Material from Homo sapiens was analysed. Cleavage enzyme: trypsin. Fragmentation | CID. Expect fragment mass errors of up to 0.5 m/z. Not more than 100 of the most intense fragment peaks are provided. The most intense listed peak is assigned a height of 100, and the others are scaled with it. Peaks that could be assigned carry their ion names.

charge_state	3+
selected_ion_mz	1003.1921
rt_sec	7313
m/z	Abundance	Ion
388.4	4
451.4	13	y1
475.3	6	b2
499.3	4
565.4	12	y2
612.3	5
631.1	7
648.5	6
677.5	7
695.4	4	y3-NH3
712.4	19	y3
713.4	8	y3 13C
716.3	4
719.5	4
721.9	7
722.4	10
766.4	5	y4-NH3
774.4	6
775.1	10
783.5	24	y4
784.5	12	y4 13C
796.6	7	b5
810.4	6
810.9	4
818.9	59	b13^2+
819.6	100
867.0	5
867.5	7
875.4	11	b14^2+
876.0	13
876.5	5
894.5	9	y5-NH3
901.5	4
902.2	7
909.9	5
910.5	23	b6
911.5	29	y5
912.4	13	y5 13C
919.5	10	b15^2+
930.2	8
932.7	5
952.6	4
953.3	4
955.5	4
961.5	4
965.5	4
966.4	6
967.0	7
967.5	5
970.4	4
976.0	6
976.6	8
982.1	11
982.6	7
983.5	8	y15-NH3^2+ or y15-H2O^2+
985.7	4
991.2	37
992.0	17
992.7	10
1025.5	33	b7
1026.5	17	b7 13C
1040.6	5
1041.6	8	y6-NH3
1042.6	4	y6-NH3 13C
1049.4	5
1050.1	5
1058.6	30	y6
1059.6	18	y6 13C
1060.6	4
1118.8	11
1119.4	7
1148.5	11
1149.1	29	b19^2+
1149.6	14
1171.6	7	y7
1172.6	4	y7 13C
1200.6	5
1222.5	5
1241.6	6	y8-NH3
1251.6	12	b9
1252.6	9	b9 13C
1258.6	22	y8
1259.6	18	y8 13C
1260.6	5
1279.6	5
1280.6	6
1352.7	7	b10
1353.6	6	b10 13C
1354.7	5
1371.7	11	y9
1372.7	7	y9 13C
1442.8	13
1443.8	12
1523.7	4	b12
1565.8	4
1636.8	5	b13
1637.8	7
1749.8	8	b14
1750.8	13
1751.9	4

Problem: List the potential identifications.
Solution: (tmtpro)-AVTGYNDPETGNIISLFQAM(ox)NK(tmtpro)
Match confidence: secure, 99%
Alternatives: none

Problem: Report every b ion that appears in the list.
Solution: b2, b5, b6, b7, b9, b10, b12, b13, b14, b15 and b19.